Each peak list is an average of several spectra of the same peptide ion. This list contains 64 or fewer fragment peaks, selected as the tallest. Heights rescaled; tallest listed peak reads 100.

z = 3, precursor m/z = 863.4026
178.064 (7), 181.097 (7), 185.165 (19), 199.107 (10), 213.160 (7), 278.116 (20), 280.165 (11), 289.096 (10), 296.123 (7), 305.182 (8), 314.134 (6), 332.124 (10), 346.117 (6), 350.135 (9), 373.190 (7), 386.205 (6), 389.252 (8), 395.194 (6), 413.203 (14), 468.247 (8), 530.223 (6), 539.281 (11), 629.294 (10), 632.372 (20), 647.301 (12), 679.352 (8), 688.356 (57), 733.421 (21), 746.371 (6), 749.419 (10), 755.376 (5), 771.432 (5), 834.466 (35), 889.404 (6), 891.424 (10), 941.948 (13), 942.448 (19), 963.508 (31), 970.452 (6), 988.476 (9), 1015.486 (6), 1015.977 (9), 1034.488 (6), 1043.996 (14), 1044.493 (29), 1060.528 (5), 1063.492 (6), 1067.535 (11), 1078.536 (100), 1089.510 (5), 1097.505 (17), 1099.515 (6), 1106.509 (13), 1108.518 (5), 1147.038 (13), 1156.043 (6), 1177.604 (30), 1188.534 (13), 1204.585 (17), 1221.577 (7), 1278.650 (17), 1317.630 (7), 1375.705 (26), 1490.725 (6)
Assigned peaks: y_2 +MQ (278.116); b_3 +KQE (386.205); b_7 (889.404); b_8 +V (988.476); b_9 +T (1089.510); b_11 +LD (1317.630); b_16²⁺ (970.452); b_17²⁺ +Q (1034.488); b_19²⁺ +GS (1106.509); b_20²⁺ +V (1156.043); b_5-NH3 (629.294); b_19-H2O²⁺ (1097.505); b_20-H2O²⁺ (1147.038)
Leading candidate: KQEPYENVTLDVEEQHQGSVMQ
Confidence in the match: 0.90
Mods: none
Calculated monoisotopic mass: 2587.1860 Da
Share of listed intensity explained: 14%
Cleavages seen: 9 of 21
Species: Escherichia coli

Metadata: The sample was taken from Escherichia coli. Note that fragmentation was by HCD.